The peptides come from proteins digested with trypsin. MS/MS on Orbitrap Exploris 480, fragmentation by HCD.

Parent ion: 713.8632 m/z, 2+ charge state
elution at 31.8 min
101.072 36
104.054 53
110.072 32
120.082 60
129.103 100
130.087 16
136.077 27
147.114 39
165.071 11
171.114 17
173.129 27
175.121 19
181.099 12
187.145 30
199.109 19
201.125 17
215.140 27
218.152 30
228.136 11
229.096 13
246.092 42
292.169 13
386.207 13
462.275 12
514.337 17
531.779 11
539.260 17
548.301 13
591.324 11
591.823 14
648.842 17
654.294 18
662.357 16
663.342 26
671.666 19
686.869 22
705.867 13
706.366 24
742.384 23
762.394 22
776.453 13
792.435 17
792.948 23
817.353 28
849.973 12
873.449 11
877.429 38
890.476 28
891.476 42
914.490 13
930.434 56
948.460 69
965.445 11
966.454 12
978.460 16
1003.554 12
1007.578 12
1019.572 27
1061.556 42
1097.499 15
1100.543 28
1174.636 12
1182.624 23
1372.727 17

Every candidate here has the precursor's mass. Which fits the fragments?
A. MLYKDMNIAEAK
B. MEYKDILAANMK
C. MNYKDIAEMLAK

Answer: C, MNYKDIAEMLAK. Matches among the b and y ions: 2 for A, 2 for B and 8 for C.

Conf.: high, 99%
Assigned peaks:
ion	m/z
imm(M)	104.054
y1-H2O	129.103
y1-NH3	130.087
imm(Y)	136.077
y1	147.114
y2-NH3	201.125
y2	218.152
b2	246.092
y4	462.275
y5	591.324
y6	662.357
y8-NH3	873.449
y8	890.476
b8	965.445
b8+i	966.454